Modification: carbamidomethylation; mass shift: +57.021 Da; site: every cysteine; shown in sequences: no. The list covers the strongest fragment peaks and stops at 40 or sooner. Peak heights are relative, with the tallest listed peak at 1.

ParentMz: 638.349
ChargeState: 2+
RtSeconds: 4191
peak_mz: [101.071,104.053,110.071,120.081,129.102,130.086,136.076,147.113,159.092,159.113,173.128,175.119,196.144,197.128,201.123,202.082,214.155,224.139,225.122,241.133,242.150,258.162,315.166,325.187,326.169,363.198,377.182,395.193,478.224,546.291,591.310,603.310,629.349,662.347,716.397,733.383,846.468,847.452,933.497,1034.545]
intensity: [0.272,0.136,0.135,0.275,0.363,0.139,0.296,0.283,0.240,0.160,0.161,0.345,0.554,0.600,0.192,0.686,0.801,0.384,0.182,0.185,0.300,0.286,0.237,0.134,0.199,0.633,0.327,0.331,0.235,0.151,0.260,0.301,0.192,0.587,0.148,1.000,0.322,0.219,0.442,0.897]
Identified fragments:
175.119: y1
363.198: y3
478.224: y4
591.310: y5
662.347: y6
733.383: y7
846.468: y8
101.071: a1
629.349: precursor-H2O++
Candidate sequences:
  QVTTLAALDSTR - confident, 99%
Modified residues: none; Elemental formula: C53H94N16O20; Explained intensity: 28%

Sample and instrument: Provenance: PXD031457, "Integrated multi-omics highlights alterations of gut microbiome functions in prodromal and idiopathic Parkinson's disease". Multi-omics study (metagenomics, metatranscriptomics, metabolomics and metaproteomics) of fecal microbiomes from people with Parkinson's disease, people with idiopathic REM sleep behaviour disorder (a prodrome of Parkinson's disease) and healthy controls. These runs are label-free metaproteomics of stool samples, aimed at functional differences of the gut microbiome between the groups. Cleaved with trypsin. The instrument in this experiment was Q Exactive HF.